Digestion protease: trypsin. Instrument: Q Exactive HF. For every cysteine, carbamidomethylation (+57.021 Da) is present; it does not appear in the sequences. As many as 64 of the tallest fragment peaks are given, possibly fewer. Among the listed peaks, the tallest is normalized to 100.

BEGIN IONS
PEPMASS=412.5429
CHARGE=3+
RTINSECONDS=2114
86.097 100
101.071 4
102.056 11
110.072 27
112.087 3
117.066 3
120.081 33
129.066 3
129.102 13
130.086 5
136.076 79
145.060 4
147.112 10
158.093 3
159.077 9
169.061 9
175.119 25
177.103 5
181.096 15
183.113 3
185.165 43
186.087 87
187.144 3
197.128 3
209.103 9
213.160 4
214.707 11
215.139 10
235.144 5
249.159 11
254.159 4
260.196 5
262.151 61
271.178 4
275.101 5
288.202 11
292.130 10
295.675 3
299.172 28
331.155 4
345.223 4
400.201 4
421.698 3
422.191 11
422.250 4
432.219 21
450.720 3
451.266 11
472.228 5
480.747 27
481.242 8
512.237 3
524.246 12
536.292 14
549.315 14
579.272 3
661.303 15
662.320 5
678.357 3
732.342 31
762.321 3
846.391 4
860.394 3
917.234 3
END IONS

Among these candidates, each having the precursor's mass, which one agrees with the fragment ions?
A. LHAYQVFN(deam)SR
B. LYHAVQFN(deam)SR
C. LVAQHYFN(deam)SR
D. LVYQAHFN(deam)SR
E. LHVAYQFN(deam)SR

(D)

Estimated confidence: almost certain, 99%
Explained peaks: 86.10 imm. L/I, 101.07 imm. Q, 110.07 imm. H, 112.09 imm. R-NH3, 120.08 imm. F, 136.08 imm. Y, 158.09 y1-NH3, 175.12 y1, 185.17 a2, 209.10 AH internal, 213.16 b2, 262.15 y2, 292.13 YQ internal, 331.16 y5²⁺, 421.70 y7-H2O²⁺, 422.19 y7-NH3²⁺, 512.24 y8²⁺, 524.25 y4, 661.30 y5, 732.34 y6, 860.39 y7